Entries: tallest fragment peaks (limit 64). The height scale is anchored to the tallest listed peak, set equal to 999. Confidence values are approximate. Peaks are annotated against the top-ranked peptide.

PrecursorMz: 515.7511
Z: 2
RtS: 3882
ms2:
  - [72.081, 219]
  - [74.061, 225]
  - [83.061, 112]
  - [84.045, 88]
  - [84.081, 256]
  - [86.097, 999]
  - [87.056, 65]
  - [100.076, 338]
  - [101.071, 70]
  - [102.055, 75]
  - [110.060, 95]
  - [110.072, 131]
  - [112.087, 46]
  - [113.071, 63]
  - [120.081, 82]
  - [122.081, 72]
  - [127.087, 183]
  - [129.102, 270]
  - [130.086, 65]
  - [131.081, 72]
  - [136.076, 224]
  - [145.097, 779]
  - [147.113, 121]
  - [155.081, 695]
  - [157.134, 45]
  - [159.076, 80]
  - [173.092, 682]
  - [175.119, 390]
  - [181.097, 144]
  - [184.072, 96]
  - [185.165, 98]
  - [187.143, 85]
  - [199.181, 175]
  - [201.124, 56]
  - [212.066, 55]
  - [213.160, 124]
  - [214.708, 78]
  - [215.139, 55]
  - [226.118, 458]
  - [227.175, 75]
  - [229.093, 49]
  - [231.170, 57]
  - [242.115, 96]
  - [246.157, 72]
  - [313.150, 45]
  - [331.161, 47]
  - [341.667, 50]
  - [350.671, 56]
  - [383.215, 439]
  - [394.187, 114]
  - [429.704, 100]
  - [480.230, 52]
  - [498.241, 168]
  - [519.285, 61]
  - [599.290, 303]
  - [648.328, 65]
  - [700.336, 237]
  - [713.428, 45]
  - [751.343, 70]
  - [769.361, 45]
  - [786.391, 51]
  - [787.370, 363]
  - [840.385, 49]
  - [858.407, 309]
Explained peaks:
mz,ion
175.12,y1 +R
246.16,y2 +A
383.22,y3 +H
498.24,y4 +D
599.29,y5 +T
700.34,y6 +T
350.67,y6 2+
787.37,y7 +S
394.19,y7 2+
858.41,y8 +A
429.70,y8 2+
480.23,y9 2+ +T
173.09,b2 +AT
331.16,b4 +AS
341.67,y6-H2O 2+
769.36,y7-H2O
155.08,b2-H2O
226.12,b3-H2O
313.15,b4-H2O
145.10,a2
131.08,internal AS-CO
159.08,internal AS
74.06,imm T
110.07,imm H
112.09,imm R-NH3
Putative peptide: ATASTTDHAR
Certainty: almost certain
Molecular formula: C40H67N15O17
Theoretical neutral mass: 1029.4839 Da
Precursor mass error: +3.6 ppm
Cleavages seen: 9 of 9
Protein: Myelin basic protein (MBP, A0A5F4WE24)
Protein positions: 150-159
Peptide ends: one end was not made by the enzyme
Order not shown by the fragments: none

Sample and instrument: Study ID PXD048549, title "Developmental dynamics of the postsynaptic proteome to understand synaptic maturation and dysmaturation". Species in the dataset: Callithrix jacchus and Mus musculus. Sample conditions: health: normal; time: adult; extract: postsynaptic density fraction. Digestion of the proteins employed trypsin. Peptides were fragmented with HCD and the spectra were recorded on Q Exactive HF-X.